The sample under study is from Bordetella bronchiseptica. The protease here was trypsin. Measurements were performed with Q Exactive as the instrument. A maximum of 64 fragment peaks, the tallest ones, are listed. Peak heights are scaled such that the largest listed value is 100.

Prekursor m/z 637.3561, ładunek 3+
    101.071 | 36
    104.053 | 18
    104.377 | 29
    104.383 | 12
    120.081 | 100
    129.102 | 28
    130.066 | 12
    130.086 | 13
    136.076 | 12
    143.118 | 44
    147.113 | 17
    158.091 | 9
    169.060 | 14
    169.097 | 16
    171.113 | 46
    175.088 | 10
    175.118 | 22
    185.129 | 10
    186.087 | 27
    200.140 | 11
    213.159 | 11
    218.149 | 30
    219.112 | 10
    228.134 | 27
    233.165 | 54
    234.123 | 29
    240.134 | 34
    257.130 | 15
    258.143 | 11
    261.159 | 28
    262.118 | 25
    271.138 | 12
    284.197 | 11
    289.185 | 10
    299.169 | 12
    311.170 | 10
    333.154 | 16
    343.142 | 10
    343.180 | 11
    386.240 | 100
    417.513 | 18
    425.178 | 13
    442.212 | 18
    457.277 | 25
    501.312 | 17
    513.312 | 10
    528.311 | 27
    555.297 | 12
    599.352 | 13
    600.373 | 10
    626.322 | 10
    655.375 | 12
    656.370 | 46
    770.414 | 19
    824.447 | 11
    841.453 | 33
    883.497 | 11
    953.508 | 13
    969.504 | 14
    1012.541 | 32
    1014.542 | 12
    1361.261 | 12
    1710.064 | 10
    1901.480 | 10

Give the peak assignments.
y1+: 147.113
y2+: 218.149
y3+: 289.185
y4+: 386.240
y5+: 457.277
y6+: 528.311
y7+: 599.352
y8+: 656.370
y10+: 841.453
y11+: 969.504
b2+: 171.113
y1-H2O+: 129.102
y1-NH3+: 130.086
y2-H2O+: 200.140
b5-H2O+: 442.212
a2+: 143.118
int. AAP: 240.134
int. GTV: 258.143
int. GAAA: 271.138
int. VIA: 284.197
int. AAAP: 311.170
imm. Q: 101.071
imm. M: 104.053

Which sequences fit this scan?
VAMGTVIAVVQGQGAAAPAAK
Certainty: 0.98